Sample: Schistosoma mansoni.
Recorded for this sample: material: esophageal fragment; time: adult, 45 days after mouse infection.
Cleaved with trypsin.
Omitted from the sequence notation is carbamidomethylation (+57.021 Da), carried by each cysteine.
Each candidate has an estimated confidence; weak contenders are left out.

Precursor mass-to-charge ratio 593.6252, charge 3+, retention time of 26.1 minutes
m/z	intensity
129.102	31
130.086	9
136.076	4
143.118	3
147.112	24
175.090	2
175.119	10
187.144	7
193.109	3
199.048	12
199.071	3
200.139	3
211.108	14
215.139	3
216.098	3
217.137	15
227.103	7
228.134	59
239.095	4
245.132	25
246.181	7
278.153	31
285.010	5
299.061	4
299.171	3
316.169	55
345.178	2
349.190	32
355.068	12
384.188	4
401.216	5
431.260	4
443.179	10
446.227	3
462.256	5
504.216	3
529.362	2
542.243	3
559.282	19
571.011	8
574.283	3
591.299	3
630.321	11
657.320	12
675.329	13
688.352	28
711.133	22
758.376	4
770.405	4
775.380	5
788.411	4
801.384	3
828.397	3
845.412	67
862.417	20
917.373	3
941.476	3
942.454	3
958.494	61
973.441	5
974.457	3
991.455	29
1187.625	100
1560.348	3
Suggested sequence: SKETQTIESSPESEVK
Chance of being right: 0.99
Modified residues: none
Calculated monoisotopic mass: 1777.8582 Da
Precursor error: -2.5 ppm
Bond coverage: 12 of 15
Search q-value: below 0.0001
From protein: SH3_10 domain-containing protein (A0A5K4F489)
Location: 1600-1615
Protein's organism: Schistosoma mansoni
Stretches of unproven order: S1-E3, S13-E14
Ions assigned:
129.102,y1-H2O
991.455,y9
688.352,y6
147.112,y1
862.417,y8
675.329,b6
657.320,b6-H2O
443.179,int(PESE)
130.086,y1-NH3
246.181,y2
462.256,y4
775.380,y7
973.441,y9-H2O
788.411,b7
770.405,b7-H2O
591.299,y5
446.227,b4
574.283,b5
542.243,int(PESEV)
345.178,b3